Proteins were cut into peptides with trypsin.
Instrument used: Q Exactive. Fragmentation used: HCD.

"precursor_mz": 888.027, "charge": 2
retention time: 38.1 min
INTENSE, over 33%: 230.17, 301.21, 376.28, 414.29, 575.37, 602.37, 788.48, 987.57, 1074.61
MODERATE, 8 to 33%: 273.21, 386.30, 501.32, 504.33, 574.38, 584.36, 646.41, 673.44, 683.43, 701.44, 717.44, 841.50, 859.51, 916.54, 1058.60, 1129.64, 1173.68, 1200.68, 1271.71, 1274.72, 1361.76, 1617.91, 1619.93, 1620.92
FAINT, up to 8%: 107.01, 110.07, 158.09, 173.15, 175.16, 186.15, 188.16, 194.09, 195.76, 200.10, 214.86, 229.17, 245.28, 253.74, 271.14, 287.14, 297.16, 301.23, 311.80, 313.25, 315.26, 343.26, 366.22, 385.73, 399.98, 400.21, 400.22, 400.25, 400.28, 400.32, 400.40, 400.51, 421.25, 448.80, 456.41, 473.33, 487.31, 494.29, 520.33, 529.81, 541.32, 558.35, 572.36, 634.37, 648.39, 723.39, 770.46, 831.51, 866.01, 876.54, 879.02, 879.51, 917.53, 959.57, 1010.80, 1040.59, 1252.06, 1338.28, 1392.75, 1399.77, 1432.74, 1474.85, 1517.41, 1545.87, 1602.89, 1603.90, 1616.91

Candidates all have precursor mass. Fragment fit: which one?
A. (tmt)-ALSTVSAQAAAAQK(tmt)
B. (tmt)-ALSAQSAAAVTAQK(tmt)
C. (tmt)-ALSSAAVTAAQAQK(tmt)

The answer is A, (tmt)-ALSTVSAQAAAAQK(tmt). In terms of matched b and y ions, the counts are 24 for A, 13 for B and 12 for C.

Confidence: 0.99
Labelled peaks: 200.10: int. AQ | 230.17: cleaved tag | 271.14: int. AQA | 273.21: a1 | 287.14: int. SAQ | 301.21: b1 | 376.28: y1 | 386.30: a2 | 414.29: b2 | 473.33: a3 | 487.31: y2-NH3 | 501.32: b3 | 504.33: y2 | 558.35: y3-NH3 | 574.38: a4 | 575.37: y3 | 584.36: b4-H2O | 602.37: b4 | 646.41: y4 | 673.44: a5 | 683.43: b5-H2O | 701.44: b5 | 717.44: y5 | 770.46: b6-H2O | 788.48: b6 | 831.51: a7 | 841.50: b7-H2O | 859.51: b7 | 879.02: p-H2O++ | 879.51: p-NH3++ | 916.54: y7 | 959.57: a8 | 987.57: b8 | 1040.59: b9-H2O | 1058.60: b9 | 1074.61: y9 | 1129.64: b10 | 1173.68: y10 | 1200.68: b11 | 1271.71: b12 | 1274.72: y11 | 1361.76: y12 | 1399.77: b13 | 1474.85: y13